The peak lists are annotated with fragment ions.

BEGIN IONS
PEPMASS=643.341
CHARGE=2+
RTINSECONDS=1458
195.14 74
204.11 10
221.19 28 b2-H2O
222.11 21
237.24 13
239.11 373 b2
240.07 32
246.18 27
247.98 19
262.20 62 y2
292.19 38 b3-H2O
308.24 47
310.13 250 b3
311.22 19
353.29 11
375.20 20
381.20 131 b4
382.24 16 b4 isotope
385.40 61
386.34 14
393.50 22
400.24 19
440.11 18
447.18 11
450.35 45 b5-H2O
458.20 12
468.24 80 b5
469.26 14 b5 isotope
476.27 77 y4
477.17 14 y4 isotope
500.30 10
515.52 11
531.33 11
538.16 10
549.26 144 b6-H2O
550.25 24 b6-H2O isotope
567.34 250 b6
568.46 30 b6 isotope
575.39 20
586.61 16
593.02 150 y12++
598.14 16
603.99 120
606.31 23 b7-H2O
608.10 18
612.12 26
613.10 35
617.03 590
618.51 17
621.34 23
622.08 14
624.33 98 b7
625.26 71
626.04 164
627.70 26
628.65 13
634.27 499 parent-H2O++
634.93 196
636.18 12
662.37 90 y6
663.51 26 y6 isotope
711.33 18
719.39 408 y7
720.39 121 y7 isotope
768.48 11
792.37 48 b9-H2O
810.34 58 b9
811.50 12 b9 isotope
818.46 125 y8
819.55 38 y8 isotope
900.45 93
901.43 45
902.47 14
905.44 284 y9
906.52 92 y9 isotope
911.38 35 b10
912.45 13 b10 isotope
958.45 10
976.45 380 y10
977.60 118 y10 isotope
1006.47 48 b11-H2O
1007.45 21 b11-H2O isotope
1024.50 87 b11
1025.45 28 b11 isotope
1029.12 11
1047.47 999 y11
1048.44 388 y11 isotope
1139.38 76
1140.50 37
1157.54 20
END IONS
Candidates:
1. THAASVGSVTIDK	high
Modified residues: none
Theoretical neutral mass: 1284.6674 Da
Bond coverage: 10 of 12
Source protein: Lyzozyme M1 (1,4-beta-N-acetylmuramidase), GH25 family (SAMN02745229_03251, A0A1M6BYF4)
Species: Butyrivibrio fibrisolvens
Measured neutral mass: 1284.667 Da

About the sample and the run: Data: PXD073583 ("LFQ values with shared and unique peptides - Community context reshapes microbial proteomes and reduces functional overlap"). Proteolysis: trypsin. For these spectra the fragmentation method was CID. Expect fragment mass errors of up to 0.5 m/z.